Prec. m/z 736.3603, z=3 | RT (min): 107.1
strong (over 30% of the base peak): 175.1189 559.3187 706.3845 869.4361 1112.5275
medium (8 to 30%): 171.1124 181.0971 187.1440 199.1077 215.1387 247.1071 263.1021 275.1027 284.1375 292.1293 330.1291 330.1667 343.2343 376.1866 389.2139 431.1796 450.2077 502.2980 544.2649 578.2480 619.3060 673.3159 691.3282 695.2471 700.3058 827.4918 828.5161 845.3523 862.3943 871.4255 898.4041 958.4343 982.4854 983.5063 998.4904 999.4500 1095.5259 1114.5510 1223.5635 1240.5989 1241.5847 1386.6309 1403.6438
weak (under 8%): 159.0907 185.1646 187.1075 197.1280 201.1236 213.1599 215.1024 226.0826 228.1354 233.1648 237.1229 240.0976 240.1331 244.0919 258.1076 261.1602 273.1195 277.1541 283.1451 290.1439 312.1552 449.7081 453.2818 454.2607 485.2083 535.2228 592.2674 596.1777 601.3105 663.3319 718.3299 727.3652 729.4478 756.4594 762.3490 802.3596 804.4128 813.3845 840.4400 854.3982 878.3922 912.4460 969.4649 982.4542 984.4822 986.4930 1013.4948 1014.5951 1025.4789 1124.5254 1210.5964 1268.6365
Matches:
- ITDVDFIYQNEYFGIVDR (confidence 0.99)
Cleavages seen: 15 of 17; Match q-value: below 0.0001
What each peak is: internal-GI 171.1124 | y1 175.1189 | internal-IV-CO 185.1646 | internal-DV-CO 187.1075 | a2 187.1440 | b2-H2O 197.1280 | internal-IV 213.1599 | internal-DV 215.1024 | b2 215.1387 | internal-NE-H2O 226.0826 | internal-FI-CO 233.1648 | internal-NE 244.0919 | internal-FI 261.1602 | internal-DF 263.1021 | y2-NH3 273.1195 | internal-IY 277.1541 | y2 290.1439 | internal-YQ 292.1293 | b3-H2O 312.1552 | internal-DVD 330.1291 | b3 330.1667 | internal-DFI 376.1866 | y3 389.2139 | internal-TDVD 431.1796 | y4 502.2980 | b5 544.2649 | y5 559.3187 | a6 663.3319 | b6-H2O 673.3159 | b6 691.3282 | y6 706.3845 | b7 804.4128 | y7 869.4361 | y8 998.4904 | b9 1095.5259 | y9 1112.5275 | y10-NH3 1223.5635 | y10 1240.5989 | y11-NH3 1386.6309 | y11 1403.6438

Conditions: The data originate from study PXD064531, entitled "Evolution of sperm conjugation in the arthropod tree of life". Sample conditions: organism: Cuerna striata; material: spermatostyles (pooled from several males); extract: SDS-PAGE gel slice, in-gel tryptic digest; fraction: gel slice 2. The protease used was trypsin. Instrument used: Orbitrap Fusion Lumos.